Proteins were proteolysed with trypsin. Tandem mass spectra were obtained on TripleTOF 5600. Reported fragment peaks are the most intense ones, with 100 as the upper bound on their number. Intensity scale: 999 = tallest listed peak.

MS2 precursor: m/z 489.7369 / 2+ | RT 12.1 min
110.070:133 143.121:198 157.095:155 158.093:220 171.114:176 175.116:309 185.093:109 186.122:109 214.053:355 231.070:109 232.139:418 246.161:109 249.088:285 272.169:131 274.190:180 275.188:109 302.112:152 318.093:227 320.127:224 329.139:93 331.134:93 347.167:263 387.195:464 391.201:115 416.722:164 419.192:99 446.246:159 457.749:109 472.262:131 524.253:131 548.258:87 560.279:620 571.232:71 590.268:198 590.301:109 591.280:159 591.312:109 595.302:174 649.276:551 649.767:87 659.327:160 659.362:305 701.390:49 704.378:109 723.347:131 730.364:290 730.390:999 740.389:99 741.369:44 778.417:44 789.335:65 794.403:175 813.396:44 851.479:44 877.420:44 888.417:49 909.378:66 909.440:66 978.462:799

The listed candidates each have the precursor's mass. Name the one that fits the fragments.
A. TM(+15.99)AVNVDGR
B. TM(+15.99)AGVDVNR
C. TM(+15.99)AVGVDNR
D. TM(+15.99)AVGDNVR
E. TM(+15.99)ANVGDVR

TM(+15.99)AVNVDGR, choice A.

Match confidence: near certain
Peak labels:
| m/z | ion |
|---|---|
| 175.116 | y1 |
| 232.139 | y2 |
| 347.167 | y3 |
| 446.246 | y4 |
| 560.279 | y5 |
| 659.362 | y6 |
| 730.390 | y7 |
| 877.420 | y8 |
| 249.088 | b2 |
| 320.127 | b3 |
| 419.192 | b4 |
| 158.093 | y1-NH3 |
| 185.093 | b2-CH4SO |
| 302.112 | b3-H2O |
| 391.201 | a4 |
| 978.462 | precursor |